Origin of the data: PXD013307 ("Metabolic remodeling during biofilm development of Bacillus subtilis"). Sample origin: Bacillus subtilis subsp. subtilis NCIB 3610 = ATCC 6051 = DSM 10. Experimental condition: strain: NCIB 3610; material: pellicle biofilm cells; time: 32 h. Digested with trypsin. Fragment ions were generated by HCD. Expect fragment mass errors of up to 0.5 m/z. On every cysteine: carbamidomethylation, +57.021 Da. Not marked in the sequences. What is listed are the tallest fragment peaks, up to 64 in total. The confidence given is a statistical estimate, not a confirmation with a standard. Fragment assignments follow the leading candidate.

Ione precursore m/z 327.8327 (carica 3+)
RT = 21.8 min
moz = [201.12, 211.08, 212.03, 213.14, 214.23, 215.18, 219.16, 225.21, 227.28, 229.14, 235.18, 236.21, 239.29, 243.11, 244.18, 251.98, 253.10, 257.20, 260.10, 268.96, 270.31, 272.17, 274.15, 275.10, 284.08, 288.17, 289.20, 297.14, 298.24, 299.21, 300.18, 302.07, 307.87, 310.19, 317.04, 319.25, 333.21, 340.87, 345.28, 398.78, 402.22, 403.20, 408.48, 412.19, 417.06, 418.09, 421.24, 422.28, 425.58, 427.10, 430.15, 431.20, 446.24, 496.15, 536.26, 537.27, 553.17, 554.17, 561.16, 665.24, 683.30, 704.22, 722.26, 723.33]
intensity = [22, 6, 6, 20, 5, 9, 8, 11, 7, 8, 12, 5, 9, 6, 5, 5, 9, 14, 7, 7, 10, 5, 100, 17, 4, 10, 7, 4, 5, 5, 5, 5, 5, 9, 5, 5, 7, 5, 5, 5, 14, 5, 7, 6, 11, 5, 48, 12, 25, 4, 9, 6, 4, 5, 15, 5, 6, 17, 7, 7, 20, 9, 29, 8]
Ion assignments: y2 (274.15), y3 (421.24), y4 (536.26), y5 (665.24), y5^2 (333.21), y6 (722.26), y7^2 (425.58), b2 (260.10), b3 (317.04), b4 (446.24), b5 (561.16), y2-NH3 (257.20), y3 M+1 (422.28), y4 M+1 (537.27), y6 M+1 (723.33)
Match: MKGEDFVR, high, 99%
Elemental formula: C42H68N12O13S | Calculated mass: 980.4750 Da | Mass error: +1.3 ppm | Bonds covered: 6 of 7 | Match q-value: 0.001 | Protein match: Methionyl-tRNA formyltransferase (fmt, P94463) | Protein's organism: Bacillus subtilis | Observed mass: 980.476 Da | Order taken from the database: V7-R8